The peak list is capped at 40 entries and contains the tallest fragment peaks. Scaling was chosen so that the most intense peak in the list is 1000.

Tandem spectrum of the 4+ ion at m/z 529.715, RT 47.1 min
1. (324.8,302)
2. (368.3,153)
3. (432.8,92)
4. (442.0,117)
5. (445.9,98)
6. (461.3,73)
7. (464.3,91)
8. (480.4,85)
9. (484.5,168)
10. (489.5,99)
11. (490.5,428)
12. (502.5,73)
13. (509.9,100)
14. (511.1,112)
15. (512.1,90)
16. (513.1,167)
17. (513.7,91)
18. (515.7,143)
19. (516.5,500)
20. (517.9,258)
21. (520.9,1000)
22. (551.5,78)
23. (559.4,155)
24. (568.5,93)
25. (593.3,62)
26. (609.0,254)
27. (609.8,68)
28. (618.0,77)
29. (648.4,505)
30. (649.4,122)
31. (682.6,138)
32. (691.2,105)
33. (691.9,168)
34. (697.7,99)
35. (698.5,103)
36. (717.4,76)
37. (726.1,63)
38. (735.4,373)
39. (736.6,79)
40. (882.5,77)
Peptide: FDSNEEDSASVFSPSFGLK with an iron(III) ion in place of three protons (+52.911 Da) (unlocalised)
Estimated probability: 40%
Other candidates: another sequence or form (60%)
Measured neutral mass: 2114.831 Da
Annotated peaks: [(464.3, "y4"), (551.5, "y5"), (648.4, "y6"), (324.8, "y6++"), (735.4, "y7"), (368.3, "y7++"), (882.5, "y8"), (442.0, "y8++"), (697.7, "y13++"), (593.3, "b5"), (568.5, "b10++"), (618.0, "b11++"), (691.2, "b12++"), (717.4, "y7-H2O"), (515.7, "b9-H2O++"), (559.4, "b10-H2O++"), (649.4, "y6 isotope"), (736.6, "y7 isotope")]

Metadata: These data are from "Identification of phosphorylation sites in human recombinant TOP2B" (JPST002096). Species of origin: Homo sapiens. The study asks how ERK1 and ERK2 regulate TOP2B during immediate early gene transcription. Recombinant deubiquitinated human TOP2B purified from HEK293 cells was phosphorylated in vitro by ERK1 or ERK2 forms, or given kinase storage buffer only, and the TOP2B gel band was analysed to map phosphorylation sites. Sample conditions: strain: HEK293 (protein source); material: recombinant deubiquitinated TOP2B protein, gel band; treatment: ERK2 kinase; method: nano C18 LC-MS/MS, LTQ-Orbitrap Velos Pro, CID top-10. Protein cleavage by trypsin. Fragmentation: CID. The fragment scans are low resolution (about ±0.5 m/z).